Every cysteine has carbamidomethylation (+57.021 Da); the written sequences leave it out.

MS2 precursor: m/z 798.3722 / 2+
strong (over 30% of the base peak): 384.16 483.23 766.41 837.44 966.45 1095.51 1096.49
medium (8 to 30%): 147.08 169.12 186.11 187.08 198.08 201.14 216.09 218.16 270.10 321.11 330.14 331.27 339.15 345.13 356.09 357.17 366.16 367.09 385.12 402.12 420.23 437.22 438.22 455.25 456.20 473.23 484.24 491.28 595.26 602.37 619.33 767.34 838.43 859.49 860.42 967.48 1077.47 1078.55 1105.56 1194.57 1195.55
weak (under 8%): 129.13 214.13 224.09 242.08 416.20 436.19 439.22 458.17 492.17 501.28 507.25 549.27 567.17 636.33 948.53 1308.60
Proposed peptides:
  EGTNVEEAFQCIAK | 0.99
Modifications: only the fixed ones
Elemental formula: C67H106N18O25S
Calculated mass: 1594.7297 Da
Precursor mass error: +0.1 ppm
Share of listed intensity explained: 61%
Bond coverage: 12 of 13
Taxon: Solanum lycopersicum
Precursor neutral mass: 1594.730 Da
Matched peaks: y9 = 1095.51, y8 = 966.45, y7 = 837.44, y9 isotope = 1096.49, b5-H2O = 483.23, y6 = 766.41, b4-H2O = 384.16, y4 = 491.28, y10 = 1194.57, y5 = 619.33, b3-H2O = 270.10, y9-H2O or a10 = 1077.47, a6 or y5-NH3 = 602.37, y6 isotope = 767.34, y8 isotope = 967.48, y2 = 218.16, y7 isotope = 838.43, y1 = 147.08, b4 = 402.12, b2 = 187.08, b2-H2O = 169.12, y10 isotope = 1195.55, y3 = 331.27, b10 = 1105.56, a5 or y4-H2O = 473.23, y2-NH3 = 201.14, y1-H2O = 129.13, y4 isotope = 492.17, y8-H2O = 948.53, b5 = 501.28, y11 = 1308.60

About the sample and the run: Species: Solanum lycopersicum. The sample: strain: Micro-Tom; material: fruit plastoglobules. Proteolysis was carried out with trypsin. Acquired on Orbitrap Exploris 480. Fragment m/z values are accurate only to about 0.5.